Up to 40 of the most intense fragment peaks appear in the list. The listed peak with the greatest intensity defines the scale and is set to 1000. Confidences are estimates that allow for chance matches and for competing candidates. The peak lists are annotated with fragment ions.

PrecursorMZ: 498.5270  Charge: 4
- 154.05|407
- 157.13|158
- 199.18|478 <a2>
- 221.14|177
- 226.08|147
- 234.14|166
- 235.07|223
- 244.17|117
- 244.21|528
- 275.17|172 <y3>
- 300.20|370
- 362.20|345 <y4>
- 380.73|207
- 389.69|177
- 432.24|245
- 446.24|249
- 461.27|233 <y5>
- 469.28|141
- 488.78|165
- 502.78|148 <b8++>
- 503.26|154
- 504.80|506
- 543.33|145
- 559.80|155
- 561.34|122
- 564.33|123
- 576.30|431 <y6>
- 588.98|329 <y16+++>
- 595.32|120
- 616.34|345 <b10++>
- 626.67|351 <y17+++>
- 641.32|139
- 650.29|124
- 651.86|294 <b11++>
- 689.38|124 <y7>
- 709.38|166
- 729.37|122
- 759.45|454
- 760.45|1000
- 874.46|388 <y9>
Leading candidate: IIQRPVC(cam)HLNAIDVSGAK (confidence 99%)
Modified residues: carbamidomethylation on C7 | Error: +0.3 ppm | Intensity explained: 35% | Bond coverage: 10 of 17 | Protein match: Leucine-rich repeat containing protein (EHI_177990, C4M553) | Residues: 672-689

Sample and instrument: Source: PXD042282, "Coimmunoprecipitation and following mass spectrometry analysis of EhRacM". Taxonomy: Entamoeba histolytica HM-1:IMSS. Recorded for this sample: strain: HM-1:IMSS; material: trophozoites; genotype: HA-EhRacM overexpression; treatment: DSP crosslinking; medium: BIS medium; extract: anti-HA co-immunoprecipitation eluate. The peptides come from proteins digested with trypsin. The instrument used was Orbitrap Fusion Lumos.